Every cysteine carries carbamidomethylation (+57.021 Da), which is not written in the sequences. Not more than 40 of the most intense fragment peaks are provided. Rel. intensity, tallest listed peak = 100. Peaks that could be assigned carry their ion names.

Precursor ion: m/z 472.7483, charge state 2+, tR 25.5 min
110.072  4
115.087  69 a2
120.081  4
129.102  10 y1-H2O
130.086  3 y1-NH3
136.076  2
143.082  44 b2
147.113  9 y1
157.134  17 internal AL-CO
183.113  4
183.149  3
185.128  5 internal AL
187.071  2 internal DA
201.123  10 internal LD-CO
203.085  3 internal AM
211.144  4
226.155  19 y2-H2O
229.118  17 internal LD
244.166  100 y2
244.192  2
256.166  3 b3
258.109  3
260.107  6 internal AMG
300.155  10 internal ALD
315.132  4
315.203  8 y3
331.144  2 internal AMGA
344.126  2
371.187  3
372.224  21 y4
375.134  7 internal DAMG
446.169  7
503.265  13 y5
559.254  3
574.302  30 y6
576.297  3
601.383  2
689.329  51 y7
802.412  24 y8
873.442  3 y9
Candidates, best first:
1. AALDAMGAPK	very strong, 99%
Elemental formula: C40H69N11O13S
Matched intensity: 91%
Bond coverage: 9 of 9
Protein: adenylate kinase (CHLRE_01g029750v5, A0A2K3E6L7)
Protein's organism: Chlamydomonas reinhardtii
Observed mass: 943.482 Da
Order not fixed by the main ion series: none

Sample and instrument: The sample was prepared from Chlamydomonas reinhardtii. Cilia isolated by pH shock deciliation and sucrose gradient; RIPA lysis, acetone precipitation, reduction/alkylation, trypsin digestion in SDC; nano-LC C18 (EASY-nLC1200) on Q Exactive HF-X, DDA top 20 HCD; label-free quantification. Sample conditions: strain: 21gr (CC-1690, mt+); genotype: wild type; material: cilia. Digestion: trypsin. Fragmented by HCD.